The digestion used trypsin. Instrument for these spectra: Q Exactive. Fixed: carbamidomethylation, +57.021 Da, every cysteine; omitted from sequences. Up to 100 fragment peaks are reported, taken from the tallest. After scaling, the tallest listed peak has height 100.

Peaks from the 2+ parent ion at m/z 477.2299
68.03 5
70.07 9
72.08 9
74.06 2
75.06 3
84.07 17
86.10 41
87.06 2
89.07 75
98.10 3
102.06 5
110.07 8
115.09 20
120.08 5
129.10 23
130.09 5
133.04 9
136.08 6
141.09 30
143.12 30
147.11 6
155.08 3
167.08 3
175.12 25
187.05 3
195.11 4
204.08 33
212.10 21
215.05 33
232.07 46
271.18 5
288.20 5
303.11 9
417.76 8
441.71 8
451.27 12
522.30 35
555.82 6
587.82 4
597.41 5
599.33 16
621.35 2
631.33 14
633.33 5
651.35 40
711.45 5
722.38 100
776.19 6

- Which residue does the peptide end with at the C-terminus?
  Arginine, i.e. R.

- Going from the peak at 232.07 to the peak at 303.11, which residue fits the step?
  Difference 71.04, in line with alanine (A) (residue mass 71.04).

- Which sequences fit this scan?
  ACAEAYIR - 99%

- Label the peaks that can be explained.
  imm. L/I = 86.10, imm. E = 102.06, imm. C(cam) = 133.04, imm. Y = 136.08, y1 = 175.12, a2 = 204.08, b2 = 232.07, y2-NH3 = 271.18, y2 = 288.20, b3 = 303.11, y7++ = 441.71, y3 = 451.27, y4 = 522.30, y5-H2O = 633.33, y5 = 651.35, y6 = 722.38

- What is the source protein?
  Vitellogenin-B2 (vtgb1.S, A0A8J0V274), residues 1376 to 1383; the same sequence is also encoded elsewhere (other genes: 1).